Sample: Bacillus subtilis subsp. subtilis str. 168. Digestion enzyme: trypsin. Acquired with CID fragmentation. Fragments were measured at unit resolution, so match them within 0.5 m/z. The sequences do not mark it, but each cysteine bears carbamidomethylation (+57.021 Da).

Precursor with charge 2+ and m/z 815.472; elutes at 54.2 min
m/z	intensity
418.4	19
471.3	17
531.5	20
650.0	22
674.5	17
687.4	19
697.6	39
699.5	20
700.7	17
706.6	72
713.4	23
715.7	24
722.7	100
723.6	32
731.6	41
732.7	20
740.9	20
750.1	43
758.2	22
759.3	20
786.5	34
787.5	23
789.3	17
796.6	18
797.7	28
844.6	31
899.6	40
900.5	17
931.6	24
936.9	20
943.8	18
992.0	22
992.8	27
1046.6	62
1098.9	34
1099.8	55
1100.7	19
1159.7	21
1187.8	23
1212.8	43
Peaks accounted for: y_4 at 418.4, y_5 at 531.5, y_7 at 731.6, y_8 at 844.6, y_9 at 943.8, y_11 at 1187.8, y_13^2+ at 715.7, b_6 at 687.4, b_7 at 786.5, b_8 at 899.6, b_10 at 1099.8, b_11 at 1212.8, b_14^2+ at 750.1, b_13^2+ or y_13-18^2+ at 706.6, y_7 isotope at 732.7, b_8 isotope at 900.5, b_10 isotope at 1100.7
Candidates, best first:
1. SLNKEDVLSILKASL 0.99
Elemental formula: C72H128N18O24 | Theoretical neutral mass: 1628.9349 Da | Share of listed intensity explained: 46% | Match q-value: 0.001 | Taxon: Bacillus subtilis | Measured neutral mass: 1628.929 Da | Order not shown by the fragments: S1-L2, N3-K4, E5-D6, S9-I10, K12-S14